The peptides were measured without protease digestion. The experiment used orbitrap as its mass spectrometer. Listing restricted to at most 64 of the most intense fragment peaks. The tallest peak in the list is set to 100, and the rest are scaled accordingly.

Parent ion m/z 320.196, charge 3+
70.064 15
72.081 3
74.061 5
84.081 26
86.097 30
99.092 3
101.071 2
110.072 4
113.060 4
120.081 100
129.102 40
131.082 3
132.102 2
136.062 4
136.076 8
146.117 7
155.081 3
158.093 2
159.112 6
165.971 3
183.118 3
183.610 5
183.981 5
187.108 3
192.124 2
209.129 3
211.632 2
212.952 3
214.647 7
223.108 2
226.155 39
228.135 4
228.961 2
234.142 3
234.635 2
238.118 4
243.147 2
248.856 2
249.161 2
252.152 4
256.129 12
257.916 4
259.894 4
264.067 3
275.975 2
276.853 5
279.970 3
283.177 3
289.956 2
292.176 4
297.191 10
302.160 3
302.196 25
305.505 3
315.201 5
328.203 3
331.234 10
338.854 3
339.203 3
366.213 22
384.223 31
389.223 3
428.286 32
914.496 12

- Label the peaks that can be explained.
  {"132.10": "y1", "331.23": "y3", "428.29": "y4", "214.65": "y4++", "226.16": "b2", "283.18": "b3", "384.22": "b4", "209.13": "b2-NH3", "366.21": "b4-H2O", "183.61": "b4-H2O++", "155.08": "internal PG", "238.12": "internal PGT-H2O", "256.13": "internal PGT", "297.19": "internal PKA", "70.06": "P immonium", "74.06": "T immonium", "84.08": "K-NH3 immonium", "86.10": "L/I immonium", "120.08": "F immonium"}

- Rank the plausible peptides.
  KPGTFPKAL
Probability: 99%

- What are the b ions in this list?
  b2, b3 and b4.

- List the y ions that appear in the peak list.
  y1, y3 and y4.